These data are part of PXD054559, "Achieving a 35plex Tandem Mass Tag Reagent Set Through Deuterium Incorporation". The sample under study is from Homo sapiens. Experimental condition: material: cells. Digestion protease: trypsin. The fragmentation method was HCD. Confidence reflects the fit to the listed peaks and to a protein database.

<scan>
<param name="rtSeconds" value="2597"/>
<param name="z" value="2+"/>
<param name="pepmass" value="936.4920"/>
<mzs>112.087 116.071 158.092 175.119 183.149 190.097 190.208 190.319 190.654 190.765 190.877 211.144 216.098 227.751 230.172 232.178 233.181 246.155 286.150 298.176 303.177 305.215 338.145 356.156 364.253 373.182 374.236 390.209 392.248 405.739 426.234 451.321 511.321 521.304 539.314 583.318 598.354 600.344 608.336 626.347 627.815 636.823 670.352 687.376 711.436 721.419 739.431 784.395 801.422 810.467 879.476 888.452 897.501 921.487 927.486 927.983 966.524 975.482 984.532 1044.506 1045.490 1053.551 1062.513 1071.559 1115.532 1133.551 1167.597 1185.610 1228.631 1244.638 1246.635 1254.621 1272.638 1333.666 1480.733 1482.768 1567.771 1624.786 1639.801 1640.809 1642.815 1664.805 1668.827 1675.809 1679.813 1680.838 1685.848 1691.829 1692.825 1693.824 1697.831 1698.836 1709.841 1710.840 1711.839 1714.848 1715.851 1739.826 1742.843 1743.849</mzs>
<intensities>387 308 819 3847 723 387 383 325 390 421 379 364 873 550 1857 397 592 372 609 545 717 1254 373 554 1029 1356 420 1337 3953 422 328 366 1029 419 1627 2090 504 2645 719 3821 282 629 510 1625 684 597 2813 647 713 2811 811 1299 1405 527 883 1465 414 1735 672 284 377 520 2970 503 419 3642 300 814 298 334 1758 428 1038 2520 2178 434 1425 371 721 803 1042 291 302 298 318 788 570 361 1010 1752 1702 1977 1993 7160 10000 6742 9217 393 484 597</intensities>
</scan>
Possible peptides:
  (tmtpro)-SFSLASSSNSPISQR (99%)
Modified residues: a TMTpro tag on the N-terminus | Elemental formula: C73[13C]7H131N21[15N]2O28 | Precursor error: -0.8 ppm | Bond coverage: 13 of 14 | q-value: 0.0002 | Species: Homo sapiens | Neutral mass: 1870.969 Da | Residues whose order the peaks leave open: P11-I12
Annotation:
- 392.248: b1
- 175.119: y1
- 626.347: b3
- 1133.551: y11
- 1062.513: y10
- 739.431: b4
- 810.467: b5
- 600.344: y5
- 1333.666: y13
- 1480.733: y14
- 583.318: y5-NH3
- 1246.635: y12
- 975.482: y9
- 539.314: b2
- 687.376: y6
- 927.983: p-NH3 2+
- 897.501: b6
- 373.182: y3-NH3
- 390.209: y3
- 888.452: y8
- 305.215: tag ion
- 1272.638: b10
- 364.253: a1
- 511.321: a2
- 927.486: p-H2O 2+
- 216.098: SQ internal
- 158.092: y1-NH3
- 1185.610: b9
- 1680.838: b14-NH3
- 183.149: PI-CO internal
- 608.336: b3-H2O
- 303.177: y2
- 801.422: y7
- 711.436: a4
- 984.532: b7
- 784.395: y7-NH3
- 286.150: y2-NH3
- 721.419: b4-H2O
- 298.176: SPI internal
- 1053.551: b8-H2O
- 670.352: y6-NH3
- 598.354: a3
- 1071.559: b8
- 1482.768: b12
- 1254.621: b10-H2O
- 521.304: b2-H2O
- 1115.532: y11-H2O
- 966.524: b7-H2O
- 112.087: imm R-NH3
- 1045.490: y10-NH3
- 211.144: PI internal
- 1244.638: a10
- 426.234: PISQ internal
- 1167.597: b9-H2O
- 1228.631: y12-H2O
- 1044.506: y10-H2O